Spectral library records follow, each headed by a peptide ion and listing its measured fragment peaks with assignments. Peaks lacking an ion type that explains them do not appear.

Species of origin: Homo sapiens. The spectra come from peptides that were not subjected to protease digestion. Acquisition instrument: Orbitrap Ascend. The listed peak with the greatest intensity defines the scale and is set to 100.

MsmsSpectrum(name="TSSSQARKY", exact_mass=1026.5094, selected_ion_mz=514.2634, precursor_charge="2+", x=np.array([161.092, 189.087, 258.109, 466.278, 537.315, 648.346, 665.374, 718.347, 752.406, 821.430, 822.415, 839.439, 846.445, 908.461, 926.472, 1027.517]), ab=np.array([5, 3, 1, 1, 4, 1, 5, 1, 12, 4, 1, 33, 2, 2, 14, 100]), label=["a2", "b2", "b3-H2O", "y3", "y4", "y5-NH3", "y5", "b7", "y6", "y7-H2O", "y7-NH3", "y7", "b8", "y8-H2O", "y8", "precursor"])
Estimated confidence: very strong, 99%

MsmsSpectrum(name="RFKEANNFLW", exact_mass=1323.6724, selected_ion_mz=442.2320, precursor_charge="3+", x=np.array([120.081, 159.092, 205.097, 304.177, 422.209, 432.271, 495.249, 552.286, 561.310, 632.349, 746.395, 843.419, 860.433, 979.511, 990.480, 1007.508]), ab=np.array([64, 50, 55, 18, 40, 11, 15, 7, 16, 12, 18, 9, 49, 100, 87, 37]), label=["imm. F", "imm. W", "y1", "b2", "b7-NH3^2", "b3", "b8-H2O^2", "b9-NH3^2", "b4", "b5", "b6", "b7-NH3", "b7", "a8", "b8-NH3", "b8"])
Estimated confidence: very strong, 99%

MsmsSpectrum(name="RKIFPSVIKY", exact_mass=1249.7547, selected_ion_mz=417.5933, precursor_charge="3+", x=np.array([120.081, 136.076, 182.082, 190.643, 266.151, 284.161, 285.204, 293.151, 310.176, 370.294, 397.245, 398.289, 423.259, 517.362, 545.355, 609.357, 706.414, 800.517, 828.511]), ab=np.array([100, 50, 17, 6, 7, 6, 5, 4, 20, 11, 5, 5, 6, 88, 19, 10, 24, 15, 11]), label=["imm. F", "imm. Y", "y1", "b3-H2O^2", "int(PSV-H2O)", "int(PSV)", "b2", "y2-NH3", "y2", "a3", "int(PSVI)", "b3", "y3", "a4", "b4", "y5", "y6", "a7", "b7"])
Estimated confidence: very strong, 99%

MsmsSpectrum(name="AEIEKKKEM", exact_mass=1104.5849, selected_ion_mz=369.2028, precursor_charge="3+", x=np.array([150.058, 173.092, 407.197, 535.292, 663.388, 774.415, 792.431, 905.512, 1034.545]), ab=np.array([14, 69, 25, 23, 38, 42, 28, 100, 43]), label=["y1", "a2", "y3", "y4", "y5", "y6-H2O", "y6", "y7", "y8"])
Estimated confidence: very strong, 99%